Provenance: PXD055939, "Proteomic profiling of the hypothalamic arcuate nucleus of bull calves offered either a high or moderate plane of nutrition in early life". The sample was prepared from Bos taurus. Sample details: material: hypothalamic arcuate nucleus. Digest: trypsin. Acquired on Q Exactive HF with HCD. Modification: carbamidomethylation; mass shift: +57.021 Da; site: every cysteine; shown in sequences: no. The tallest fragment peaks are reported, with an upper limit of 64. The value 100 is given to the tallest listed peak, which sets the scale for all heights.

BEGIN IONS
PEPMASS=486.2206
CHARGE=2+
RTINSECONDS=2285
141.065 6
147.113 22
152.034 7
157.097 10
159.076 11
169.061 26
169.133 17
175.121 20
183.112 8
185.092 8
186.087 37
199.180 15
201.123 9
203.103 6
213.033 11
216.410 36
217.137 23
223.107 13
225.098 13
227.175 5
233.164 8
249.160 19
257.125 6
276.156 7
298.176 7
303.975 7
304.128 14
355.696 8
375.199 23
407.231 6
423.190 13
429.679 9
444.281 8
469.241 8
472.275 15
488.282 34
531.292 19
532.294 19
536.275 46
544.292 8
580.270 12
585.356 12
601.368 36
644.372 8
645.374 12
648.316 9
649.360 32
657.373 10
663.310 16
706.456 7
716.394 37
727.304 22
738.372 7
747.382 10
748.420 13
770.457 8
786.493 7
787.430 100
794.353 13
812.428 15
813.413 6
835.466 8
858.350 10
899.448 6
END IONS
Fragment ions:
mz,ion
175.121,y1 +R
580.270,y4 +EFE
727.304,y5 +M[+15.9949]
858.350,y6 +M
429.679,y6++
663.310,y5-CH4SO
794.353,y6-CH4SO
217.137,a2
Putative IDs:
* IMM[+15.9949]EFER	0.90
Modifications: oxidation on M3
Formula: C41H66N10O13S2
Theoretical neutral mass: 970.4252 Da
Error: +1.5 ppm
Bond coverage: 4 of 6
From protein: Charged multivesicular body protein 2A (CHMP2A, Q3T0U5)